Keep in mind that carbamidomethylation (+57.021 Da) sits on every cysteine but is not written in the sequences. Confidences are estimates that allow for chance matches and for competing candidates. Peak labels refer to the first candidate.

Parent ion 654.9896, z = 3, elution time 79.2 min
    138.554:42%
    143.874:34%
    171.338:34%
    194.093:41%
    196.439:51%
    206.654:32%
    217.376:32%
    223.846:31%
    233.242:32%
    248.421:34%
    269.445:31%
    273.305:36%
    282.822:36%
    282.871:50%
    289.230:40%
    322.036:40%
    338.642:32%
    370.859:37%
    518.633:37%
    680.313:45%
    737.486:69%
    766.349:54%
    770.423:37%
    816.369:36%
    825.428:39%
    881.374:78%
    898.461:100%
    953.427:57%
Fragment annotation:
m/z 766.349: y7
m/z 881.374: y8
m/z 898.461: b7
Candidate sequences:
1. LQRELEELADSGQSMTR 60%
2. other 40%
Precursor neutral mass: 1961.947 Da

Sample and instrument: The sample derives from Sparus aurata. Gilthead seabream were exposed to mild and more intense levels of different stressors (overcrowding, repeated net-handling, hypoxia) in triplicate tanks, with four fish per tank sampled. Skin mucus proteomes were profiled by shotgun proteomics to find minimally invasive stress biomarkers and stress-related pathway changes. The sample: material: skin mucus; treatment: hypoxia. Protein digestion was performed with trypsin. Recorded on Q Exactive.